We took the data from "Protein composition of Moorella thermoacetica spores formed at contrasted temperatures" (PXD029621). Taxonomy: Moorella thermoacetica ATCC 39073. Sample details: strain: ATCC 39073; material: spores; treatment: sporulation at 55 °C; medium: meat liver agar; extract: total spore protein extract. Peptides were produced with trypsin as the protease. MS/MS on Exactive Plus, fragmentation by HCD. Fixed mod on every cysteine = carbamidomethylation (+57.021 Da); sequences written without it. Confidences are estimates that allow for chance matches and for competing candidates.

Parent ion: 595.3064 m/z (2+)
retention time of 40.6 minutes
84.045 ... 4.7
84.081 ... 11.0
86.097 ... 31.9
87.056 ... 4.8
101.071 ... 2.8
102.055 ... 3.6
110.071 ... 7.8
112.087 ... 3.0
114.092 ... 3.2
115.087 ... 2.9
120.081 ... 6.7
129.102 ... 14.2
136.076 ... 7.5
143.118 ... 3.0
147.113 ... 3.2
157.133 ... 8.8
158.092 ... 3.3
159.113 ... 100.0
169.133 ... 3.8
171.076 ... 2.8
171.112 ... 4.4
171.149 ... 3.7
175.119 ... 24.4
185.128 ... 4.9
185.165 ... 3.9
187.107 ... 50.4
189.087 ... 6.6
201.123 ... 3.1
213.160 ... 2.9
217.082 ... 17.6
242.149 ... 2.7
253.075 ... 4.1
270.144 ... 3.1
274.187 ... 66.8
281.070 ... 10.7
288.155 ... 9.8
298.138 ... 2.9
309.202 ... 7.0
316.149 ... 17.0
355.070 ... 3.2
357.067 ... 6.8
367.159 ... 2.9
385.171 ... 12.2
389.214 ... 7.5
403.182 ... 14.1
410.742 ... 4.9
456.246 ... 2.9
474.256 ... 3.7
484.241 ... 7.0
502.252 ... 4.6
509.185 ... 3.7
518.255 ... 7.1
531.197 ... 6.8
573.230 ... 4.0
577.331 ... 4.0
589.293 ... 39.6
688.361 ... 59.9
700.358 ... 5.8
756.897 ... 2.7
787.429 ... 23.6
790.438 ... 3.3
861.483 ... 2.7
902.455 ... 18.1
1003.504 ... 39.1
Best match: SVTDVVAEDVR, confident
Formula: C49H84N14O20; Mass error: -0.3 ppm; Species: Moorella thermoacetica; Observed mass: 1188.598 Da
Fragment annotation: imm. E-H2O 84.045, imm. E 102.055, imm. R-NH3 112.087, internal-VA-CO 143.118, y1-NH3 158.092, a2 159.113, internal-VA 171.112, y1 175.119, b2 187.107, internal-TD-CO 189.087, internal-VT 201.123, internal-TD 217.082, b3-H2O 270.144, y2 274.187, b3 288.155, internal-VTD-H2O 298.138, internal-VTD 316.149, b4-H2O 385.171, y3 389.214, b4 403.182, a5 474.256, b5-H2O 484.241, b5 502.252, y4 518.255, y5 589.293, y6 688.361, y7 787.429, y8 902.455, y9 1003.504